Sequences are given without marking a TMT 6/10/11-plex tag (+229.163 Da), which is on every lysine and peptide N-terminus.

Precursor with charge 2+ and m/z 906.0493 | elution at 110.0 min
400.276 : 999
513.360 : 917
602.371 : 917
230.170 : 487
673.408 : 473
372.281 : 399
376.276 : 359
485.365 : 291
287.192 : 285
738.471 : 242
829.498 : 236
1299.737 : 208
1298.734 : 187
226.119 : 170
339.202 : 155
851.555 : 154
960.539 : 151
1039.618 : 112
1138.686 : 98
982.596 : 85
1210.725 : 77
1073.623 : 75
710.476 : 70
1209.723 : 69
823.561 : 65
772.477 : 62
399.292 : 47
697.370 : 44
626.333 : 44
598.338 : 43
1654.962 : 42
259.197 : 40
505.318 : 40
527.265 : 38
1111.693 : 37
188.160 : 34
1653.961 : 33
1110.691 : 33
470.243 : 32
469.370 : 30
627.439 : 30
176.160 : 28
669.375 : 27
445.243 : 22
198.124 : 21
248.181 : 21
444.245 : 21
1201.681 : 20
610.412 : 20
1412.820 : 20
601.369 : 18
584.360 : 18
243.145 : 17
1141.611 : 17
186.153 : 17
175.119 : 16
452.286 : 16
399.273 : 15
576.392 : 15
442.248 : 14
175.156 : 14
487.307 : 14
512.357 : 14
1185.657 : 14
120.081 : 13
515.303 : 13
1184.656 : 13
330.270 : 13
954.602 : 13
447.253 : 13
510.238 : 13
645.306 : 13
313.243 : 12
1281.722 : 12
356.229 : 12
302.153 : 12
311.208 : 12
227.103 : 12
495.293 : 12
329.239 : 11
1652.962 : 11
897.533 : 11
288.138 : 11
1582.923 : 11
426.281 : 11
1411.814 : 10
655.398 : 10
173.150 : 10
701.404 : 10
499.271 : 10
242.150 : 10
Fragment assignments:
400.276: b2
513.360: b3
602.371: y3
230.170: tag ion
673.408: y4
372.281: a2
376.276: y1
485.365: a3
287.192: b1
738.471: b5
829.498: y6
1299.737: y10 M+1
1298.734: y10
226.119: internal-PQ
339.202: internal-LPQ
851.555: b6
960.539: y7
1039.618: b8
1138.686: b9
982.596: b7
1210.725: b10 M+1
1073.623: y8
710.476: a5
1209.723: b10
823.561: a6
772.477: y5
626.333: internal-PQLMGV
259.197: a1
505.318: y2
527.265: internal-PQLMG
1111.693: a9 M+1
1110.691: a9
470.243: internal-PQLM
198.124: internal-PQ-CO
1201.681: y9
610.412: b4
584.360: y3-H2O
452.286: internal-LLPQ
487.307: y2-H2O
1185.657: y9-NH3 M+1
1184.656: y9-NH3
954.602: a7
302.153: internal-LMG
227.103: internal-PE
897.533: prec-NH3^2+
288.138: internal-MGV
1411.814: y11
655.398: y4-H2O
242.150: internal-QL
Best hit: GLLPQLMGVAPEK (very strong)
PTMs: only the fixed ones
Theoretical neutral mass: 1810.0792 Da
Mass error: +2.7 ppm
Bonds covered: 12 of 12
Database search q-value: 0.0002
Measured neutral mass: 1810.084 Da

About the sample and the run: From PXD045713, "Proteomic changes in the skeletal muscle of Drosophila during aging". The sample was taken from Drosophila melanogaster. Recorded for this sample: run type: fraction series; strain: w1118; material: thorax (skeletal muscle), male; mixed conditions: age 1 week and 8 weeks; fraction: 15. Digestion was done with trypsin. The measurements used Orbitrap Fusion as the mass spectrometer and HCD for fragmentation.